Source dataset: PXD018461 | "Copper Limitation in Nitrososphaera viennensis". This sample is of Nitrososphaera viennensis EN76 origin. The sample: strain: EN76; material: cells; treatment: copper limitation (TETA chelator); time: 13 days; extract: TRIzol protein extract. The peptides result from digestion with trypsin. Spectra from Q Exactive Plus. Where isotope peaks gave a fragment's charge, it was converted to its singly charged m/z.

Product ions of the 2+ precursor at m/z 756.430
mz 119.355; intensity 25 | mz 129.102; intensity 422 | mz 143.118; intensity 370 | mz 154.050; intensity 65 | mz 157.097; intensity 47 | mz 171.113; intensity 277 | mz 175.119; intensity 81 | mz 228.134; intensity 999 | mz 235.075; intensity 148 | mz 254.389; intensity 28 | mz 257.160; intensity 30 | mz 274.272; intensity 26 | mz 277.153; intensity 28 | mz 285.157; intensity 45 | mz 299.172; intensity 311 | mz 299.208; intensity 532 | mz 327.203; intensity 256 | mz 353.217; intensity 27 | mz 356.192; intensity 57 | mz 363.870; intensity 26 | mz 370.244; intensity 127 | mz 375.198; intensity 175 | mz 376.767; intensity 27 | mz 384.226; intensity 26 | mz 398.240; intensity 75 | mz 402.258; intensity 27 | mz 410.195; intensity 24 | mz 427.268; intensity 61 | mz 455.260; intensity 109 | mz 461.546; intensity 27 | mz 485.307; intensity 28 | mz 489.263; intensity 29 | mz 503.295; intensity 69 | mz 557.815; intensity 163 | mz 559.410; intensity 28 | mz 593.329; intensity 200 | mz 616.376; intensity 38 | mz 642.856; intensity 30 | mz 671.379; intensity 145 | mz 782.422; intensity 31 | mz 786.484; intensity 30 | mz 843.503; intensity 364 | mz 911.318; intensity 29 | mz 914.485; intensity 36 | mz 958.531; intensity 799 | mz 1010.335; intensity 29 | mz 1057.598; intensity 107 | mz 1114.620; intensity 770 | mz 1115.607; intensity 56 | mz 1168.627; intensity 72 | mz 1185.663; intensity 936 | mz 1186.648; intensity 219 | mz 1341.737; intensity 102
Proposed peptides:
#1 AVGVAGVDGGILKAER: very strong
PTMs: none
Formula: C65H114N20O21
Calculated monoisotopic mass: 1510.8467 Da
Matched intensity: 84%
Bond coverage: 12 of 15
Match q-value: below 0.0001
Neutral mass: 1510.845 Da
Order not fixed by the main ion series: A1-V2, G10-I11, A14-E15
Ion assignments: 129.102: int. VG-28 | 143.118: a2 | 157.097: int. VG | 171.113: b2 | 175.119: y1 | 228.134: b3 | 285.157: int. GVAG | 299.208: a4 | 327.203: b4 | 370.244: a5 | 375.198: y3 | 398.240: b5 | 427.268: a6 | 455.260: b6 | 503.295: y4 | 557.815: y11(2+) | 593.329: y12(2+) | 616.376: y5 | 671.379: y14(2+) | 786.484: y7 | 843.503: y8 | 958.531: y9 | 1057.598: y10 | 1114.620: y11 | 1168.627: y12-17 | 1185.663: y12 | 1341.737: y14